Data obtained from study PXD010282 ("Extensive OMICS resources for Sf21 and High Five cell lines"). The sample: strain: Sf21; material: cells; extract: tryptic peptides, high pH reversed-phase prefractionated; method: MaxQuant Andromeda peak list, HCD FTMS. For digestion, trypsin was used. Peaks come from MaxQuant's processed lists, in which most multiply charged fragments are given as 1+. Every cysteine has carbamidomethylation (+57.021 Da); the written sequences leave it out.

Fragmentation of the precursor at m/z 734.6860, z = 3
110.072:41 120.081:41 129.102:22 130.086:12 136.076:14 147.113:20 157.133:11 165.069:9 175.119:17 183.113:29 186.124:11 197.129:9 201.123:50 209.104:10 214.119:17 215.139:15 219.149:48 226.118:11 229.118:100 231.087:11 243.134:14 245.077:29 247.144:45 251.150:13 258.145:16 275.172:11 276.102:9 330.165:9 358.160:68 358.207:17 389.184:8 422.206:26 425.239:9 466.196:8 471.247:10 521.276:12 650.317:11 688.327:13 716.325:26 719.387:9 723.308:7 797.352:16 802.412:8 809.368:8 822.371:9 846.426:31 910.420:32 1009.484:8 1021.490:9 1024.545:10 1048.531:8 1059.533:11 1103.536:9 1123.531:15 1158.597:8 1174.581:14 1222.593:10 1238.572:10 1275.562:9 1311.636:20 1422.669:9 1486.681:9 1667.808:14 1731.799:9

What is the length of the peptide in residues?
Its length is 18 residues.

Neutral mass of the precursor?
2201.036 Da = 3 × (m/z − 1.00728).

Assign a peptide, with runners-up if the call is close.
1. LDELVEQHAQEIM(ox)EVM(ox)QK, confident

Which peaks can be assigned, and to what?
147.113 y1+ | 275.172 y2+ | 422.206 y3+ | 521.276 y4+ | 650.317 y5+ | 797.352 y6+ | 1238.572 y10+ | 688.327 y11++ | 1731.799 y14+ | 229.118 b2+ | 358.160 b3+ | 471.247 b4+ | 129.102 y1-H2O+ | 130.086 y1-NH3+ | 258.145 y2-NH3+ | 358.207 y3-CH4SO+ | 1103.536 y9-CH4SO+ | 1174.581 y10-CH4SO+ | 1311.636 y11-CH4SO+ | 1486.681 y12-NH3+ | 1667.808 y14-CH4SO+ | 201.123 a2+ | 330.165 a3+ | 209.104 int. HA | 215.139 int. EL-CO | 243.134 int. EL | 245.077 int. DE | 276.102 int. M(ox)Q | 110.072 H immonium

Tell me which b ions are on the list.
b2, b3 and b4.